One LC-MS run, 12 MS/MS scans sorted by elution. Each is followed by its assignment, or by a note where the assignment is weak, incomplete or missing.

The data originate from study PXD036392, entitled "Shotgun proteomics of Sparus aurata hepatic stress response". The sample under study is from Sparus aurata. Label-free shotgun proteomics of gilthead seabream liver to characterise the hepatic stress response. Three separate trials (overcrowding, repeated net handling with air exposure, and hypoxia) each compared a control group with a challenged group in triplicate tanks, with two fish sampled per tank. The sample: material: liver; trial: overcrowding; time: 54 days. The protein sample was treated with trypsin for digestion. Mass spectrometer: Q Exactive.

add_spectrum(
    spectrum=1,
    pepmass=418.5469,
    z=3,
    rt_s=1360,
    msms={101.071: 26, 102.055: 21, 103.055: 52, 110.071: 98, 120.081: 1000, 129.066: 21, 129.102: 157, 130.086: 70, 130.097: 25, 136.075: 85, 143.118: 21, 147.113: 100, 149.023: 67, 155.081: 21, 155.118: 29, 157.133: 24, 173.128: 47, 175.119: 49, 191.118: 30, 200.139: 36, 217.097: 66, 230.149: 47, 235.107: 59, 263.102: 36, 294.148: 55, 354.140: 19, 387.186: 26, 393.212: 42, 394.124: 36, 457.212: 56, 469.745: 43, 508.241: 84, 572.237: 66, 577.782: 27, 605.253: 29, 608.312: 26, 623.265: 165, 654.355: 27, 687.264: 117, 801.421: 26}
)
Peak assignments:
- y1 +K, 147.113
- y5, 654.355
- y6 +F, 801.421
- y7^2+ +H, 469.745
- y9^2+ +TD, 577.782
- y1-H2O, 129.102
- y1-NH3, 130.086
- y3-NH3, 387.186
- a2, 173.128
- TDH internal, 354.140
- immonium Q, 101.071
- immonium E, 102.055
- immonium H, 110.071
- immonium F, 120.081
Possible sequences:
1. VTDHFHLQEK, near certain, 99%
Explained intensity: 56%

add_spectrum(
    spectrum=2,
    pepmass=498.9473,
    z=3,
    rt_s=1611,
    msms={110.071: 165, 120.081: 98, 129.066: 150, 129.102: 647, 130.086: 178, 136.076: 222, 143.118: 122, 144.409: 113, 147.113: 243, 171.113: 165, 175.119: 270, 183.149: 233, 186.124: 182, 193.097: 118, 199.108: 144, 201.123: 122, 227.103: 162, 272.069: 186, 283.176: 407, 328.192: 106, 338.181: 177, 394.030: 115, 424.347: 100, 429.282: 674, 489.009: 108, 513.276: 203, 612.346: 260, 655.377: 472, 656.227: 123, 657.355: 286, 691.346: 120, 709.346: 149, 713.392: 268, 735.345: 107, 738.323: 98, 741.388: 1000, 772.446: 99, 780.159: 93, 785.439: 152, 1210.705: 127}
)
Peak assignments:
- y1 +K, 147.113
- y4 +PGK, 429.282
- y6 +PE, 655.377
- y6^2+, 328.192
- b5, 513.276
- b6 +V, 612.346
- b7 +E, 741.388
- y1-H2O, 129.102
- y1-NH3, 130.086
- a7, 713.392
- PGK internal, 283.176
Possible sequences:
1. LRDAGVEVPEPGKK, very likely, 90%
Explained intensity: 51%

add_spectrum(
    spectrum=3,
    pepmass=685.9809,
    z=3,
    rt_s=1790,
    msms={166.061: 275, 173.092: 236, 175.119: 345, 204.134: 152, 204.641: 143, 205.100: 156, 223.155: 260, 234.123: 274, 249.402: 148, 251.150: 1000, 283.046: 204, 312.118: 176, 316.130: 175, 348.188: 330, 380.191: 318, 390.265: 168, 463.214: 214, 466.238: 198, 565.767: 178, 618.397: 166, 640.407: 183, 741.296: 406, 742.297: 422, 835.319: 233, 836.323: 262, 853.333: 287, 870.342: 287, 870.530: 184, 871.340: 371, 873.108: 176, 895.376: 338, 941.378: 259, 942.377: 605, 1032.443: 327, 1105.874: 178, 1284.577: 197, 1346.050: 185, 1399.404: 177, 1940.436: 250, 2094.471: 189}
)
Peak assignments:
- y2 +GK, 204.134
- y4 +GS, 348.188
- y5 +D, 463.214
- y9, 895.376
- y10 +H, 1032.443
- b2 +LH, 251.150
- b3 +E, 380.191
- a2, 223.155
Possible sequences:
1. LHETAAMAAQHSMVDDGSGK, very likely, 90%
Explained intensity: 28%
Likely also present: EAEESHSTLQAEC(cam)DQYR (3+, m/z 684.96): y1 175.119, y3 466.238, y5 741.296, y6 870.342, b8 871.340, y7 941.378

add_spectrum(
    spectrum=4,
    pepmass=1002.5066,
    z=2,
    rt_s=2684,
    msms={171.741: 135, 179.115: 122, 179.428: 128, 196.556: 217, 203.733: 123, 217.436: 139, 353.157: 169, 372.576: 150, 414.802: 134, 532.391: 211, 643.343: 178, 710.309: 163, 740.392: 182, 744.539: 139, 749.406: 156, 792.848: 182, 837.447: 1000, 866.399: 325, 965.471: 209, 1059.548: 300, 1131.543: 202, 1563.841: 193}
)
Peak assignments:
- y7, 643.343
- y8 +P, 740.392
- y9 +P, 837.447
- b6, 710.309
- b8 +GV, 866.399
- b9 +V, 965.471
- SHQ internal, 353.157
Possible sequences:
1. (ac)-SVESHQGVVTTPPPPSGGTK, very likely, 90%
Explained intensity: 47%

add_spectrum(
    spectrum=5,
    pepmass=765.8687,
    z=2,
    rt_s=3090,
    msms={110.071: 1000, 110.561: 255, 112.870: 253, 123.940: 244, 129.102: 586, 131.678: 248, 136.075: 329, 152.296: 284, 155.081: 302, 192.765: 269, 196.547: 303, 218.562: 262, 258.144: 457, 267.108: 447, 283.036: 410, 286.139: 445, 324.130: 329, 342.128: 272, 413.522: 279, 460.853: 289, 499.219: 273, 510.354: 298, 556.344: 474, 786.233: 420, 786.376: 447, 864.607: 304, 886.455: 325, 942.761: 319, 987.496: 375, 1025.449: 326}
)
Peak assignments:
- y5, 556.344
- y8 +SNE, 886.455
- y9 +T, 987.496
- b3 +(ac)-SGV, 286.139
- y1-H2O, 129.102
- a3, 258.144
Possible sequences:
1. (ac)-SGVEETSNEPVNVK, very likely, 90%
Explained intensity: 25%

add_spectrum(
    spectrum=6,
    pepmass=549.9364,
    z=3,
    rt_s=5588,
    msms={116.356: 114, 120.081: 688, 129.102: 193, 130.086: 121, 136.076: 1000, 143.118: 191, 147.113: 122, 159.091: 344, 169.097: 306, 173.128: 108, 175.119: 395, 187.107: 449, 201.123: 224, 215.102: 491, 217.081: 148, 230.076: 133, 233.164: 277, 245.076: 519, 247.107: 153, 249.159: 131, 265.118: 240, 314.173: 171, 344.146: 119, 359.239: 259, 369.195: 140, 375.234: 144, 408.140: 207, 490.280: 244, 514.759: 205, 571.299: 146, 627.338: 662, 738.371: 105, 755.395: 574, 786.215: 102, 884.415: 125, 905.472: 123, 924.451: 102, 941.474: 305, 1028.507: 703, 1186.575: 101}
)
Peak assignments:
- y1 +R, 175.119
- y3 +AI, 359.239
- y4 +M, 490.280
- y5 +H, 627.338
- y5^2+, 314.173
- y6 +Q, 755.395
- y7 +W, 941.474
- y8 +S, 1028.507
- y8^2+, 514.759
- y9^2+ +L, 571.299
- b2 +VD, 215.102
- b3 +E, 344.146
- y6-NH3, 738.371
- y7-NH3, 924.451
- a2, 187.107
- LS-CO internal, 173.128
- LS internal, 201.123
- DE-CO internal, 217.081
- DE internal, 245.076
- DEY internal, 408.140
- immonium Y, 136.076
- immonium W, 159.091
Possible sequences:
1. VDEYLSWQHMAIR, near certain, 99%
Explained intensity: 69%

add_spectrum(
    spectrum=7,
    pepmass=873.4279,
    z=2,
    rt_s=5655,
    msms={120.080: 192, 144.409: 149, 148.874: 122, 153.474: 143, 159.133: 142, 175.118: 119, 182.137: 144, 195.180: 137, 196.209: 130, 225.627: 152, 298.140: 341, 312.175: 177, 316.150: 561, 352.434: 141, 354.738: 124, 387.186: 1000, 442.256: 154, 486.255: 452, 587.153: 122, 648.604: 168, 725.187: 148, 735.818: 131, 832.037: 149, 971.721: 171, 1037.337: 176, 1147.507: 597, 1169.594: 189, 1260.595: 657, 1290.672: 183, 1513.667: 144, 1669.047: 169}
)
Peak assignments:
- y1 +R, 175.118
- y2 +H, 312.175
- y9, 1147.507
- y10 +L, 1260.595
- b3 +(ac)-SSV, 316.150
- b4 +A, 387.186
- b5 +V, 486.255
- b3-H2O, 298.140
- immonium F, 120.080
Possible sequences:
1. (ac)-SSVAVLTQESFNEHR, very likely, 90%
Explained intensity: 55%

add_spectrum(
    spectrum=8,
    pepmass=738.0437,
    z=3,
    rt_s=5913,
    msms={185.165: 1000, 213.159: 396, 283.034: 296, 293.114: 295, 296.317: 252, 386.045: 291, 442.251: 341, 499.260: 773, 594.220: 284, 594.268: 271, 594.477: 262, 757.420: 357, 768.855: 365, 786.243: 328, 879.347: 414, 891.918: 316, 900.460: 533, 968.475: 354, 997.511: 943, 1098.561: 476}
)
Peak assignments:
- y9, 900.460
- y10 +P, 997.511
- y10^2+, 499.260
- y11 +T, 1098.561
- b2 +VI, 213.159
- a2, 185.165
- EY internal, 293.114
- PPMGPN internal, 594.268
Possible sequences:
1. VIEYEMLHVTPPMGPNSAVK, toss-up, 60%

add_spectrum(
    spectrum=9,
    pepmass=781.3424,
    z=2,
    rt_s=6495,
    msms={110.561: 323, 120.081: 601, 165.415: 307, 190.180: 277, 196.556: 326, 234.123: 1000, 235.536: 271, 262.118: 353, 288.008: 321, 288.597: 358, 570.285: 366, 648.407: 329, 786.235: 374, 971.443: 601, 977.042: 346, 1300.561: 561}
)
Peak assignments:
- y8, 971.443
- y11 +DDV, 1300.561
- b2 +NF, 262.118
- a2, 234.123
- immonium F, 120.081
Possible sequences:
1. NFDDVYDSWSSVK, toss-up, 60%

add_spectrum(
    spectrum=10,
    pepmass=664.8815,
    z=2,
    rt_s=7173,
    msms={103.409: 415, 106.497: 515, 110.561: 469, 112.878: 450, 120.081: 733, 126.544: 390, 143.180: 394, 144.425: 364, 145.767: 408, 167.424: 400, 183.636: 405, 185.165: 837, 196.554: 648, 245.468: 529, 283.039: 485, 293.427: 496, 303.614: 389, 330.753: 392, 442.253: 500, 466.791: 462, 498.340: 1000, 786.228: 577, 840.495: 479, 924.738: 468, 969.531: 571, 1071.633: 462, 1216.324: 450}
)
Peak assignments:
- y4, 498.340
- y8, 840.495
- y9 +E, 969.531
- a2, 185.165
- immonium F, 120.081
Possible sequences:
1. IVFEGGIDPLLR, very likely, 90%
Explained intensity: 26%

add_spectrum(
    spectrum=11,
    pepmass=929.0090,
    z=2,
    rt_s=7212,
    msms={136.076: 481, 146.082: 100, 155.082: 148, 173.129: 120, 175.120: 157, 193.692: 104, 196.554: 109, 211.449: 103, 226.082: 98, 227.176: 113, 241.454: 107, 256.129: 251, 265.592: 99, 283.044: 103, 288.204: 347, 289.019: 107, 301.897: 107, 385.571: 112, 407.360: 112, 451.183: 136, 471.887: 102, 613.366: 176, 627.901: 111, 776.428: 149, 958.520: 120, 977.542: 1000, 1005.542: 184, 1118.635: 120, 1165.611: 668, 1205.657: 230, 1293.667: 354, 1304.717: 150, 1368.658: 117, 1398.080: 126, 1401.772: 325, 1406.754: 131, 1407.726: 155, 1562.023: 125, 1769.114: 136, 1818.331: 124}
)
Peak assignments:
- y1 +R, 175.120
- y2 +L, 288.204
- y5 +PID, 613.366
- y6 +Y, 776.428
- y8 +TQ, 1005.542
- y9 +I, 1118.635
- y10 +S, 1205.657
- y11 +V, 1304.717
- y12 +P, 1401.772
- a2, 173.129
- PGT internal, 256.129
- immonium Y, 136.076
Possible sequences:
1. SLPGTPVSITQYPIDLR, near certain, 99%
Explained intensity: 35%

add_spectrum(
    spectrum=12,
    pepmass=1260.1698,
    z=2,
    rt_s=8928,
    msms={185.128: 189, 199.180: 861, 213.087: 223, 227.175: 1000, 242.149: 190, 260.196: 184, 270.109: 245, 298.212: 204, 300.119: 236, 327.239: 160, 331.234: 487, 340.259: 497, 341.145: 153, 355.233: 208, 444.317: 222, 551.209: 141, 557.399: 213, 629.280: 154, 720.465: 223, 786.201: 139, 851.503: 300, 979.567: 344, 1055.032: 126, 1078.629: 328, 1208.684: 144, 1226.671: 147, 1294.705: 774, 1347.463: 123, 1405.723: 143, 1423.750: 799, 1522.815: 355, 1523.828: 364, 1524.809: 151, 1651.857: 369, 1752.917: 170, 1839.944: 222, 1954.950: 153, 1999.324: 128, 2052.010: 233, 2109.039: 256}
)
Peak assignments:
- y2 +LK, 260.196
- y3 +A, 331.234
- y4 +L, 444.317
- y5 +L, 557.399
- y6 +Y, 720.465
- y7 +M, 851.503
- y8 +Q, 979.567
- y9 +V, 1078.629
- y11 +SE, 1294.705
- y12 +E, 1423.750
- y13 +V, 1522.815
- y14 +E, 1651.857
- y15 +T, 1752.917
- y16 +S, 1839.944
- y17 +D, 1954.950
- y18 +P, 2052.010
- y19 +G, 2109.039
- y19^2+, 1055.032
- b2 +LI, 227.175
- b3 +L, 340.259
- y12-H2O, 1405.723
- a2, 199.180
- LA internal, 185.128
- PD internal, 213.087
- LAG internal, 242.149
- GPD internal, 270.109
- ILA internal, 298.212
- PDS internal, 300.119
- AGPD internal, 341.145
- ILAG internal, 355.233
- PDSTEV internal, 629.280
- y13 isotope, 1523.828
Possible sequences:
1. LILAGPDSTEVESEVQMYLLALK, near certain, 99%
Explained intensity: 90%